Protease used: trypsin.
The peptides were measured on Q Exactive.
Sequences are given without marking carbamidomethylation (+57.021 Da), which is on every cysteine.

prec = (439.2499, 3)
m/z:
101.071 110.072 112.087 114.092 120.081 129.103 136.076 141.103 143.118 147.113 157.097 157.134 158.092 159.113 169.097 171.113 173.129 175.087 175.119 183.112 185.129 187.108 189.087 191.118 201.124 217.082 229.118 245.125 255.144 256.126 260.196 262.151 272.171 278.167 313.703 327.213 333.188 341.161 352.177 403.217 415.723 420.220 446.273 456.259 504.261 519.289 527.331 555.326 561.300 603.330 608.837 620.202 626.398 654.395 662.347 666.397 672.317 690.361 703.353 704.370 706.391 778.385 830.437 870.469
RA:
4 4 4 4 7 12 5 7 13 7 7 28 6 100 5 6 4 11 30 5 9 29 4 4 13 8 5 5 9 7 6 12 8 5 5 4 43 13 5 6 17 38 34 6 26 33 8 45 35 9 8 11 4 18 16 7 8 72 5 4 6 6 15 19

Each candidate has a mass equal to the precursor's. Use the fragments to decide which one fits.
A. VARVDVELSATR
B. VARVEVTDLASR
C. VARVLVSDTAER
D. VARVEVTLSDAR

Chosen: B (VARVEVTDLASR).

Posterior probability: 99%
Fragment assignments: 112.087 (R-NH3 immonium), 143.118 (a(2)), 158.092 (y(1)-NH3), 171.113 (b(2)), 175.119 (y(1)), 245.125 (y(2)-NH3), 262.151 (y(2)), 278.167 (b(5)²⁺), 327.213 (b(3)), 333.188 (y(3)), 446.273 (y(4)), 456.259 (int. ARVE), 519.289 (b(10)-NH3²⁺), 527.331 (a(5)), 555.326 (b(5)), 561.300 (y(5)), 608.837 (y(11)²⁺), 626.398 (a(6)), 654.395 (b(6)), 662.347 (y(6)), 870.469 (b(8))